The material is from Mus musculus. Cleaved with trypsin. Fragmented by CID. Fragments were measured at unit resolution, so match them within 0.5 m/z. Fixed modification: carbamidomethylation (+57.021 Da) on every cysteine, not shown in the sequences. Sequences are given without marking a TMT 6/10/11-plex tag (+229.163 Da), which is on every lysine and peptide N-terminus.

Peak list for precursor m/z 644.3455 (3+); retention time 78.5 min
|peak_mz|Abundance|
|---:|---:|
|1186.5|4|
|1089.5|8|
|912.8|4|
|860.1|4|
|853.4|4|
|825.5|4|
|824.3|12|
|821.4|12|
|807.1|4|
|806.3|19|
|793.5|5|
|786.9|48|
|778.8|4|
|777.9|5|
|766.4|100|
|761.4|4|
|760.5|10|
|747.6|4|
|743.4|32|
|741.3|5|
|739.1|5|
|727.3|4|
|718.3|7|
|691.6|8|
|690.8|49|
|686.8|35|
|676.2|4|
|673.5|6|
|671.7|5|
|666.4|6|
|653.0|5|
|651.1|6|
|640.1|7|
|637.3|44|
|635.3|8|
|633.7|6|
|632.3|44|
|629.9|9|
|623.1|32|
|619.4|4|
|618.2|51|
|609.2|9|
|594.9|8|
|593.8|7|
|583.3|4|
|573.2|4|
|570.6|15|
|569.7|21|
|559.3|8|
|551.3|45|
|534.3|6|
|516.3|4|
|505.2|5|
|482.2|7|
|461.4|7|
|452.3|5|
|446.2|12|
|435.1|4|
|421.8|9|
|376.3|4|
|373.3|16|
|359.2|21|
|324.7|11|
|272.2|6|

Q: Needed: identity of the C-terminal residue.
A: R, arginine.

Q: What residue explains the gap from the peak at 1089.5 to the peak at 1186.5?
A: With a residue mass of 97.1, proline (P) matches the gap of 97.0.

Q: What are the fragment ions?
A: y2 at 272.2 | y3 at 359.2 | y4 at 446.2 | y5 at 559.3 | y7 at 793.5 | y10 at 1089.5 | y11 at 1186.5 | y11^2 at 593.8 | y13^2 at 690.8 | b3 at 551.3 | b4^2 at 324.7 | b5^2 at 373.3 | b6^2 at 421.8 | b9^2 at 569.7 | b11^2 at 686.8 | b12^2 at 743.4 | b13^2 at 786.9 | b6-18 at 824.3 | b13-18^2 at 777.9 | b14-18^2 at 821.4 | b6-18 M+1 at 825.5

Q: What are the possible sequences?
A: SAYPPPPQAYALSSPR (confidence 99%)

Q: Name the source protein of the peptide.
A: AT-rich interactive domain-containing protein 1A (Arid1a, A2BH40), residues 221 to 236.